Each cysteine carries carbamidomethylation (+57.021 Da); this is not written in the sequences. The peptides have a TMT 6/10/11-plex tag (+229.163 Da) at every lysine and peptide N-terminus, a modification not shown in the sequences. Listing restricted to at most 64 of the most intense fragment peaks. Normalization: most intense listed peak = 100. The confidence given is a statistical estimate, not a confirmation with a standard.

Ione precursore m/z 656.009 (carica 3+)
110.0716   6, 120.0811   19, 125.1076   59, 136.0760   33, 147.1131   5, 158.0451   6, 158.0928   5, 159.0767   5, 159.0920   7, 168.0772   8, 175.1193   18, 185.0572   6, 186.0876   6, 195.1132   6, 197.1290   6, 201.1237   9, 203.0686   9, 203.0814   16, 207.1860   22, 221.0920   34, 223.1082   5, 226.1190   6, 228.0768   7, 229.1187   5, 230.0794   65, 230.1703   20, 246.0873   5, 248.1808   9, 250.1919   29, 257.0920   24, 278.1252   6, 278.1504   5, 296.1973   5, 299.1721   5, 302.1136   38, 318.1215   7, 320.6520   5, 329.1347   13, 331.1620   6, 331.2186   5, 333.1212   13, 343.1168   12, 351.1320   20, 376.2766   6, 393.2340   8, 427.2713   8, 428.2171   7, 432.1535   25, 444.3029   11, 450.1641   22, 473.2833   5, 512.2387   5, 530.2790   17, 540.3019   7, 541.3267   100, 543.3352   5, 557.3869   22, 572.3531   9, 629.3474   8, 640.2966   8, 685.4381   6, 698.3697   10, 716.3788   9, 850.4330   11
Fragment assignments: 175.1193 y1 +R; 473.2833 y4 +QAV; 572.3531 y5 +V; 685.4381 y6 +L; 530.2790 b3 +DGQ; 629.3474 b4 +V; 716.3788 b5 +S; 158.0928 y1-NH3; 698.3697 b5-H2O; 136.0760 imm. Y; 230.1703 tag ion
Likeliest peptide: DGQVSYEDSALVQAVR
Probability correct: 0.90
PTMs: only the fixed ones
Calculated monoisotopic mass: 1965.0006 Da
Intensity explained: 15%
Bond coverage: 7 of 15
Measured neutral mass: 1965.005 Da
Order not fixed by the main ion series: D1-Q3, Y6-A10, Q13-V15

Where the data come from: Derived from Drosophila melanogaster. EdU pulse (about 10 min) or thymidine chase (30 min), formaldehyde fixation, click biotinylation, streptavidin capture; trypsin digestion, TMT10plex labelling, MudPIT LC-MS/MS on Exploris 480 (embryos) or Q Exactive HF (S2 cells), Proteome Discoverer search results. The sample: extract: iPOND streptavidin pull-down of EdU-labelled nascent chromatin; multiplexed conditions: EdU pulse and thymidine chase replicates. Protein digestion was performed with trypsin. Fragmentation mode: HCD.